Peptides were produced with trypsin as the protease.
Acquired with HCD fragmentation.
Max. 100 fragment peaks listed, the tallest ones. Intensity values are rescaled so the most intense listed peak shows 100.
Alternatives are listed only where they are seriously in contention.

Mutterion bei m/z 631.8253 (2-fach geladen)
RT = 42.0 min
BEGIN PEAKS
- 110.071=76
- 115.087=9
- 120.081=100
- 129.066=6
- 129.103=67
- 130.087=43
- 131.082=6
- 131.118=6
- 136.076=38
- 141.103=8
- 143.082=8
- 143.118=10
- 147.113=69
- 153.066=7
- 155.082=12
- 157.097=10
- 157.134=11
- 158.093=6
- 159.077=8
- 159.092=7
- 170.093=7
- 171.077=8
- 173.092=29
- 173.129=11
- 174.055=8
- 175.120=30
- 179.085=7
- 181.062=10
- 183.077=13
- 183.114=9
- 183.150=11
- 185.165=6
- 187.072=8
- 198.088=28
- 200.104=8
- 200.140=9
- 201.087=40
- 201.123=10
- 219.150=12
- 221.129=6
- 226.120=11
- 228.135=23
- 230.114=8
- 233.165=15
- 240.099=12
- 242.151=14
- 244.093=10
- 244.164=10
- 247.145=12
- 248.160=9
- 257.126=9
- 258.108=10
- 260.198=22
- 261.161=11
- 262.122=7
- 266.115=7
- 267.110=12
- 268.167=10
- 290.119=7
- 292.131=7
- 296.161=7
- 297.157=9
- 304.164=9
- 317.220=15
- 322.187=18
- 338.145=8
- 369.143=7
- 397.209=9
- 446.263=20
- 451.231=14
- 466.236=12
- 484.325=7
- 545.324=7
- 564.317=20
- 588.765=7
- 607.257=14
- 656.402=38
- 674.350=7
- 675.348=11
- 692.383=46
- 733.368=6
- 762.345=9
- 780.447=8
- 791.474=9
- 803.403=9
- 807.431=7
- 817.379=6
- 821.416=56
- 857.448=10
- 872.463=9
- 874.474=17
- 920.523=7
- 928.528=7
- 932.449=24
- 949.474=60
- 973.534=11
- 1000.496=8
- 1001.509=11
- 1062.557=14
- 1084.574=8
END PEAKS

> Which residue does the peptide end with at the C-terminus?
F (phenylalanine).

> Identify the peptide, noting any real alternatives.
EAIQEQLERF
Estimated confidence: high, 99%

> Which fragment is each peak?
120.081 → imm. F
173.092 → a2
183.077 → b2-18
201.087 → b2
296.161 → b3-18
322.187 → y2
451.231 → y3
466.236 → y7-18^2+
564.317 → y4
675.348 → y5-17
803.403 → y6-18
821.416 → y6
932.449 → y7-17
949.474 → y7
1062.557 → y8